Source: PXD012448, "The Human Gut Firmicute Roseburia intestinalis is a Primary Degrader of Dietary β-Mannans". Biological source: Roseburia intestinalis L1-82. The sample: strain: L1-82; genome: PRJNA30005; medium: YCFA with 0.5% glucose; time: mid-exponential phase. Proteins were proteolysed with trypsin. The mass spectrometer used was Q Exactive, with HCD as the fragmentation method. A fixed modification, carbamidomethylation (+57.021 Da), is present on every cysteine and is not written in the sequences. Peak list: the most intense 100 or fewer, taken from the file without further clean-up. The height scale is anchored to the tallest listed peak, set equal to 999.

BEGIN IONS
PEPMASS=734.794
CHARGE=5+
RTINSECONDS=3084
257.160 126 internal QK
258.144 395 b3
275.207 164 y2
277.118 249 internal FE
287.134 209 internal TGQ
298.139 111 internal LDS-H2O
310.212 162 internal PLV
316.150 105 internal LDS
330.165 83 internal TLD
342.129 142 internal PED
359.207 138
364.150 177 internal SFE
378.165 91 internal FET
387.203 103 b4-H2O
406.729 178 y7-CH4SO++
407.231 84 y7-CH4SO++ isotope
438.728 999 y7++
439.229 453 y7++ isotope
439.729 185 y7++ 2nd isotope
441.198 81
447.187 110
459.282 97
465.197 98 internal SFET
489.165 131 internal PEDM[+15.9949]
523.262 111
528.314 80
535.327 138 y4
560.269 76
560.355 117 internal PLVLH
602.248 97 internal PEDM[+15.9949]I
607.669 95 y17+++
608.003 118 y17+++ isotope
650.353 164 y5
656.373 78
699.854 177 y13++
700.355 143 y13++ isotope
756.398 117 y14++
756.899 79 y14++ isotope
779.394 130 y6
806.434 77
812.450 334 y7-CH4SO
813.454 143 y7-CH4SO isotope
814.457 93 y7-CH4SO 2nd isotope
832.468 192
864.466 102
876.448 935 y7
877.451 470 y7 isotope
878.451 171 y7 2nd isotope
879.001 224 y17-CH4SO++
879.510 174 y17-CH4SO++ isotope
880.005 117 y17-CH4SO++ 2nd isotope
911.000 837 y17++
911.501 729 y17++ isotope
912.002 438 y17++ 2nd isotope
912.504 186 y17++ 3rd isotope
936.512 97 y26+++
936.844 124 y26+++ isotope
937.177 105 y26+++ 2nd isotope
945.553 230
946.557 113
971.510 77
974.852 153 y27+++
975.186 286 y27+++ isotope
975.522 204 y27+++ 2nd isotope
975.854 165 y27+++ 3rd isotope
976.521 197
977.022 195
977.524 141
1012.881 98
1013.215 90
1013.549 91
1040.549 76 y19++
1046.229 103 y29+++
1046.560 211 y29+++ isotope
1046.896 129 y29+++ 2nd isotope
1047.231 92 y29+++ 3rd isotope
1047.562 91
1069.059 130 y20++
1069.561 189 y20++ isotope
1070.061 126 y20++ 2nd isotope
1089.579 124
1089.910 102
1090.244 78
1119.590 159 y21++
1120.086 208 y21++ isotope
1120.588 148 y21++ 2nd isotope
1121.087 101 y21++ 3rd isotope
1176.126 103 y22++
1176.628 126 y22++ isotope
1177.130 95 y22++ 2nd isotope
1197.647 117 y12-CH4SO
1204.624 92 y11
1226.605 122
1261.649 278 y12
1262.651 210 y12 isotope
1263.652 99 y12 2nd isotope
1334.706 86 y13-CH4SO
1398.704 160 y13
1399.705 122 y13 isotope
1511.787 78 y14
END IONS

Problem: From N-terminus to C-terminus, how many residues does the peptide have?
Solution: Number of residues: 34.

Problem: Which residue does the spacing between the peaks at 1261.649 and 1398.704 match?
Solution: The gap amounts to 137.055; the matching residue is histidine (H) at residue mass 137.059.

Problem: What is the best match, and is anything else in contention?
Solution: GLSFETLDSIQKLTGQMPLVLHGGTGIPEDM[+15.9949]IKK (confidence 99%)